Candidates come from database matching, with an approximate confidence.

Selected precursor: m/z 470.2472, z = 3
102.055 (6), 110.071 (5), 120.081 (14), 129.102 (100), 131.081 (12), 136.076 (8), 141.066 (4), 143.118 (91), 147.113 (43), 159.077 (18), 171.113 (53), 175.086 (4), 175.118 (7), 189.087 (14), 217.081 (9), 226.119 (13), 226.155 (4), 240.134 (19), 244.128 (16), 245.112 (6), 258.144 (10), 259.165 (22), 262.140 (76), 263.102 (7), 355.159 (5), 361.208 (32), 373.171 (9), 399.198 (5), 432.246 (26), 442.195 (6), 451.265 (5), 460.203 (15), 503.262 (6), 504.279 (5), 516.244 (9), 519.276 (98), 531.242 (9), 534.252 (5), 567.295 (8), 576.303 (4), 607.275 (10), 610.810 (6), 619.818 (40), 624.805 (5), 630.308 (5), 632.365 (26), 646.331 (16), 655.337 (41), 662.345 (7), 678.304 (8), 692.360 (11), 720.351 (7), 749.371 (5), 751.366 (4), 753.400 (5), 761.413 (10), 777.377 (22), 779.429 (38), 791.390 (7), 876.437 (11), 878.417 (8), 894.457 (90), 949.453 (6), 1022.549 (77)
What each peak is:
147.113 y1 +K
262.140 y2 +D
361.208 y3 +V
432.246 y4 +A
519.276 y5 +S
632.365 y6 +L
779.429 y7 +F
894.457 y8 +D
1022.549 y9 +K
576.303 y10^2+ +E
619.818 y11^2+ +S
655.337 y12^2+ +A
171.113 b2 +VA
258.144 b3 +S
630.308 b6 +EKD
777.377 b7 +F
129.102 y1-18
244.128 y2-18
245.112 y2-17
761.413 y7-18
876.437 y8-18
503.262 y9-17^2+
567.295 y10-18^2+
610.810 y11-18^2+
646.331 y12-18^2+
240.134 b3-18
143.118 a2
131.081 int AS-28
141.066 int AS-18
159.077 int AS
189.087 int SE-28
217.081 int SE
263.102 int DF
355.159 int EKD-18
373.171 int EKD
460.203 int SEKD
504.279 int KDFL
102.055 E immonium
120.081 F immonium
Best candidate: VASEKDFLSAVDK
Probability: 0.99
Modifications: none; Error: -3.4 ppm; Share of listed intensity explained: 85%; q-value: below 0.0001; Taxon: Sordaria macrospora; Neutral mass: 1407.720 Da; Stretches of unproven order: none

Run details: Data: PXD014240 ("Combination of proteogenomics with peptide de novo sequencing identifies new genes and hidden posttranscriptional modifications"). Species: Sordaria macrospora. Conditions of this sample: strain: R19027 (wild type); genotype: wild type; genome: PRJNA391581; material: mycelium; time: 7 days; medium: BMM liquid medium; method: trypsin digestion, pH 8. Protease: trypsin.